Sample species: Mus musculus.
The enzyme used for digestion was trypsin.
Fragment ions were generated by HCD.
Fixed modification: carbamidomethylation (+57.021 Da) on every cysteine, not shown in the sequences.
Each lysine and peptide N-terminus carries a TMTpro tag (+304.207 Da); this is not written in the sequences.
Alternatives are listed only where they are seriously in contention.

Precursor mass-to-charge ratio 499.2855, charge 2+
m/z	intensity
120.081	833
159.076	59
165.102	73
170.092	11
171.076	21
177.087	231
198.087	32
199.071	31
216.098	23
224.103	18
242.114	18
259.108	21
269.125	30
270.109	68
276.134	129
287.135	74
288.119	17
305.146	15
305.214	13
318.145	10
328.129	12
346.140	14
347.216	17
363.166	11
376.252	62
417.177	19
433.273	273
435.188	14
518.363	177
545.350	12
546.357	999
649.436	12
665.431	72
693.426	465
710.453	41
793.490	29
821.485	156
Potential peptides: {"AGIFQSA": "very likely, 95%"}
Chemical formula: C39[13C]7H73N9[15N]2O13
Monoisotopic mass: 996.5565 Da
Explained intensity: 90%
Protein match: Cytochrome c oxidase subunit 6C (Cox6c, Q9CPQ1)
Protein positions: 69-75
Taxon: Mus musculus
Peak assignments:
mz,ion
177.087,y2
305.146,y3
376.252,b1
433.273,b2
546.357,b3
693.426,b4
821.485,b5
159.076,y2-H2O
287.135,y3-H2O
288.119,y3-NH3
435.188,y4-NH3
518.363,a3
665.431,a4
793.490,a5
198.087,int(QS-H2O)
216.098,int(QS)
276.134,int(FQ)
363.166,int(FQS)
120.081,F immonium
305.214,cleaved tag